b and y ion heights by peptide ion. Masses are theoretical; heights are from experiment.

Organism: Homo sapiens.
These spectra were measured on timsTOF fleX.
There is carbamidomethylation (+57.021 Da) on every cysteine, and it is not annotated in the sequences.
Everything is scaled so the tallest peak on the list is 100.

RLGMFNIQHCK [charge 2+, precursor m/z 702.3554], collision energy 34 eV
832.4498:100 "b7"
685.3450:79 "y5"
444.2024:66 "y3"
458.2544:57 "b4"
719.3657:46 "b6"
572.2609:44 "y4"
946.4564:38 "y7"
960.5084:32 "b8"
1097.5673:20 "b9"

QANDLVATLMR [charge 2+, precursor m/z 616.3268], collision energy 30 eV
591.3283:100 "y5"
918.5077:59 "y8"
690.3967:52 "y6"
429.1729:46 "b4"
314.1459:40 "b3"
542.2569:34 "b5"
1032.5507:32 "y9"
641.3253:27 "b6"
803.4808:26 "y7"
1103.5878:16 "y10"
419.2435:15 "y3"
520.2912:13 "y4"
712.3624:6 "b7"

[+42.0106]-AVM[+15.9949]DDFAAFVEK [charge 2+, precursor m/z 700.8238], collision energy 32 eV
375.2238:100 "y3"
1041.4888:93 "y9"
926.4618:86 "y8"
664.3665:66 "y6"
811.4349:58 "y7"
593.3293:57 "y5"
522.2922:52 "y4"
590.2126:48 "b5"
737.2811:37 "b6"
1026.4237:29 "b9"
1125.4921:28 "b10"
276.1554:27 "y2"
808.3182:26 "b7"
1254.5347:23 "b11"
879.3553:22 "b8"

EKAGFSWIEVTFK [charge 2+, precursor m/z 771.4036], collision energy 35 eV
1147.5782:100 "b10"
922.5033:83 "y7"
395.2289:73 "y3"
623.3399:52 "y5"
294.1812:51 "y2"
806.3832:50 "b7"
1284.6624:49 "y11"
494.2973:46 "y4"
329.1819:43 "b3"
386.2034:41 "b4"
736.4240:30 "y6"
1009.5353:30 "y8"
1156.6038:28 "y9"
919.4672:24 "b8"
533.2719:20 "b5"
1213.6252:9 "y10"

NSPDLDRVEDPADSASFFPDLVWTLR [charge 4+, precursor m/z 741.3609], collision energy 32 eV
619.7860:100 "b11++"
573.8190:76 "y9++"
999.5622:64 "y8"
908.9028:58 "b17++"
902.5094:51 "y7"
414.1619:48 "b4"
389.2507:35 "y3"
674.3984:33 "y5"
827.4172:31 "y14++"
690.8691:23 "y11++"
787.4825:18 "y6"
982.4371:18 "b18++"
1141.5120:17 "b10"
575.3300:15 "y4"
1293.6990:9 "y10"

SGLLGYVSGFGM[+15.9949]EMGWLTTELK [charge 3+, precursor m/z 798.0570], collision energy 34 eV
704.4189:100 "y6"
258.1448:91 "b3"
371.2289:86 "b4"
851.8944:86 "y15++"
981.5040:86 "b10"
1011.4710:82 "y18++"
1038.5255:76 "b11"
982.9603:75 "y17++"
690.3821:72 "b7"
591.3137:68 "b6"
1207.6028:66 "y10"
777.4141:60 "b8"
1078.5602:58 "y9"
490.2871:55 "y4"
901.4286:55 "y16++"
1314.6035:55 "b13"
1411.6595:53 "y12"
389.2395:52 "y3"
1445.6439:49 "b14"
947.5197:45 "y8"
1068.0131:38 "y19++"
591.3348:34 "y5"
706.3334:31 "y12++"